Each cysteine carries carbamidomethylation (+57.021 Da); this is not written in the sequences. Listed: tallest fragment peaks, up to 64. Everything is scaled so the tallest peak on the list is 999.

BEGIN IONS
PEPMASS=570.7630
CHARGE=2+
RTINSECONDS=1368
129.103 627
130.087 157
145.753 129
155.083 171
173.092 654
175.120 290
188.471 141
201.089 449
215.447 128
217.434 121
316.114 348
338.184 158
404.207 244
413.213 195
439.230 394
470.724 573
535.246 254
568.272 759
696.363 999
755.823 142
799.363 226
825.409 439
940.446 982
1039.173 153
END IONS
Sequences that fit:
  AEDEKETYR (99%)
Formula: C47H73N13O20 | Mass error: +1.7 ppm | Explained intensity: 77% | Bond coverage: 8 of 8 | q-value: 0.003 | Precursor neutral mass: 1139.511 Da | Order taken from the database: none
Ions assigned:
- y(1), 175.120
- y(2), 338.184
- y(3), 439.230
- y(4), 568.272
- y(5), 696.363
- y(6), 825.409
- y(6)++, 413.213
- y(7), 940.446
- y(7)++, 470.724
- y(8)++, 535.246
- b(2), 201.089
- b(3), 316.114
- y(6)-H2O++, 404.207
- a(2), 173.092

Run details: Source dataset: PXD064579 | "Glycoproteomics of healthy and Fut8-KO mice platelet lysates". Species: Mus musculus. The sample: material: platelet lysate; extract: HILIC glycopeptide enrichment of tryptic peptides. enzyme=trypsin. MS instrument: Orbitrap Exploris 480 | fragmentation: HCD.